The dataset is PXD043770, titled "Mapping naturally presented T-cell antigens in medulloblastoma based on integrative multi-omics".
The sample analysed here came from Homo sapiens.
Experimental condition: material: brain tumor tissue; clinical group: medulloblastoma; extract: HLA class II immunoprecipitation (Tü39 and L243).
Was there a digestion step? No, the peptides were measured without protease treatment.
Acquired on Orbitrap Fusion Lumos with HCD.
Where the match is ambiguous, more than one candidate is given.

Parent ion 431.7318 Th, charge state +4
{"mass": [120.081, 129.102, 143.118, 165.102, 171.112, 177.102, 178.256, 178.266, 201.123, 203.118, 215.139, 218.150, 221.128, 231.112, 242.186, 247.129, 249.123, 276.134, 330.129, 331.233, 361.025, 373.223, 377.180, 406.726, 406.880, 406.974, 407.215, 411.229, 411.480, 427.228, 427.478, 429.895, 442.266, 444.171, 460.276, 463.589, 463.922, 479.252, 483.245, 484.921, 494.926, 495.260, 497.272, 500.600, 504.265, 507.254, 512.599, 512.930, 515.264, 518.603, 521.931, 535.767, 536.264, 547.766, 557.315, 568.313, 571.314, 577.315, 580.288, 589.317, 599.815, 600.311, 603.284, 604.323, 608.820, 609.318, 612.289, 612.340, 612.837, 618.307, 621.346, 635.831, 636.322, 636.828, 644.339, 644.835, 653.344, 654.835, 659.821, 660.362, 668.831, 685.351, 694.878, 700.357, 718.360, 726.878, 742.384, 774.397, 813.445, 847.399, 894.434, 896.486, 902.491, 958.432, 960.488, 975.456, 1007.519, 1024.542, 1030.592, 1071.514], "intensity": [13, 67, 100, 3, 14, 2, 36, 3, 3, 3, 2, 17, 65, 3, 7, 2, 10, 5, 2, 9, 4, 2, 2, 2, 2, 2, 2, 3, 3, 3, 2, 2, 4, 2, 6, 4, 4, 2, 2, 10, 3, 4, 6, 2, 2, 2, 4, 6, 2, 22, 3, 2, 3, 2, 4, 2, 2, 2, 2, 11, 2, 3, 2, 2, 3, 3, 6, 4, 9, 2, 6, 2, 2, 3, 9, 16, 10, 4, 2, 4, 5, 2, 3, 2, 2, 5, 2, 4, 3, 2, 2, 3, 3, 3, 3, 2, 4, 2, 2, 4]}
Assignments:
m/z 120.08: imm(F)
m/z 143.12: a2
m/z 171.11: b2
m/z 201.12: y2-NH3
m/z 215.14: int LT
m/z 218.15: y2
m/z 221.13: int TF-CO
m/z 231.11: int TF-H2O
m/z 242.19: int LK
m/z 249.12: int TF
m/z 276.13: int FQ
m/z 330.13: int AEE
m/z 331.23: y3
m/z 377.18: int TFQ
m/z 427.23: precursor-H2O++++
m/z 427.48: precursor-NH3++++
m/z 442.27: y4-H2O
m/z 444.17: int NAEE
m/z 460.28: y4
m/z 484.92: y12+++
m/z 518.60: y13+++
m/z 589.32: y5
m/z 621.35: y11-CH4SO++
m/z 644.34: y11-H2O++
m/z 644.84: y11-NH3++
m/z 653.34: y11++
m/z 660.36: y6
m/z 694.88: y12-CH4SO++
m/z 718.36: y12-NH3++
m/z 726.88: y12++
m/z 774.40: y7
m/z 902.49: y8
m/z 1030.59: y9
Peptide matches:
  GLTFQM[Oxidation]KKNAEELKA, high
Modified residues: oxidation on M6
Monoisotopic mass: 1722.8975 Da
Error: +0.4 ppm
Explained intensity: 57%
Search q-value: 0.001
Taxon: Homo sapiens
Precursor neutral mass: 1722.898 Da
Residues the ladder does not order: G1-L2, Q5-M6, K14-A15